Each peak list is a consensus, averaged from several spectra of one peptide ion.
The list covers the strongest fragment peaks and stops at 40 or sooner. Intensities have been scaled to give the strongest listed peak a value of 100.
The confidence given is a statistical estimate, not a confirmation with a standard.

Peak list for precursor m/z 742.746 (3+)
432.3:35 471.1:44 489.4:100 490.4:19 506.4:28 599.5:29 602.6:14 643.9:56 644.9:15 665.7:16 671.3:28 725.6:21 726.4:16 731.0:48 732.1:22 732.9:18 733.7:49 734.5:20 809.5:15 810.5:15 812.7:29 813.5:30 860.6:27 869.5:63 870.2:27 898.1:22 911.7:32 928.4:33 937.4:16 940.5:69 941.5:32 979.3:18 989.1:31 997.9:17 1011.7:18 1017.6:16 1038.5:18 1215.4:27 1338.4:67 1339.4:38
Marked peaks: 432.3 is y_4 | 489.4 is y_5 +G | 940.5 is y_10 | 1011.7 is y_11 +A | 506.4 is y_11(2+) | 671.3 is b_6 | 928.4 is b_9 +SAV | 1215.4 is b_11 +TW | 643.9 is b_12(2+) +A | 812.7 is b_16(2+) | 869.5 is b_17(2+) +L | 898.1 is b_18(2+) +G | 860.6 is b_17-H2O(2+) | 989.1 is b_20-H2O(2+) | 1017.6 is b_21-H2O(2+) | 599.5 is y_12(2+) or b_11-H2O(2+) | 490.4 is y_5 isotope | 941.5 is y_10 isotope
Possible identities:
1. TLQNTISAVTWAPAAVLGTVGR (very likely, 90%)
PTMs: none | Chemical formula: C99H164N28O30 | Calculated mass: 2225.2168 Da | Share of listed intensity explained: 53% | Protein: Perilipin-1 (Plin1, P43884) | Organism: Rattus norvegicus

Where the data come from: Sample organism: Rattus norvegicus. Fragment ions were generated by CID. Fragment masses are of low resolution, good to about 0.5 m/z.